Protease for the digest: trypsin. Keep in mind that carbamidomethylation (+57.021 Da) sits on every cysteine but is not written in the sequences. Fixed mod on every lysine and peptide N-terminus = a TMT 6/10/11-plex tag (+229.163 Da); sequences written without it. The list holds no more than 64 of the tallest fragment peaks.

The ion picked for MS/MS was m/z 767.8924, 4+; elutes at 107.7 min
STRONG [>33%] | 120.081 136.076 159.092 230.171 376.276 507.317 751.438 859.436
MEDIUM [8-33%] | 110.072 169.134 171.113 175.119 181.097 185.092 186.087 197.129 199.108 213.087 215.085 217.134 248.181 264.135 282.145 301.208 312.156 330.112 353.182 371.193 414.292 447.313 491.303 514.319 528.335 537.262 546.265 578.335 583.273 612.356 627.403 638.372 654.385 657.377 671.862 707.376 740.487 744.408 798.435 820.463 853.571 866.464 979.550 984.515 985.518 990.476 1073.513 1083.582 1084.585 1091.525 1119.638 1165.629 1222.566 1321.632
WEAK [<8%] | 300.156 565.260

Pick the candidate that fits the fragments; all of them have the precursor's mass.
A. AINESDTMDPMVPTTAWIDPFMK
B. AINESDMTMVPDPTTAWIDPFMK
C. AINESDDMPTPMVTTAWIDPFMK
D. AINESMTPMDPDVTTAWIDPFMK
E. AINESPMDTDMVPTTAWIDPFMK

Answer: B
Matched b and y ions by option: 14 for A, 17 for B, 13 for C, 12 for D and 12 for E.

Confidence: 90%
What each peak is:
376.276: y1
507.317: y2
654.385: y3
751.438: y4
866.464: y5
979.550: y6
1165.629: y7
301.208: b1
414.292: b2
528.335: b3
657.377: b4
744.408: b5
859.436: b6
990.476: b7
1091.525: b8
1222.566: b9
1321.632: b10
1073.513: b8-H2O
169.134: internal VP-CO
171.113: internal PT-CO
181.097: internal PT-H2O
185.092: internal PD-CO
197.129: internal VP
199.108: internal PT
213.087: internal PD
282.145: internal PTT-H2O
300.156: internal PTT
312.156: internal VPD
371.193: internal PTTA
583.273: internal PDPTTA
120.081: imm. F
159.092: imm. W
230.171: intact tag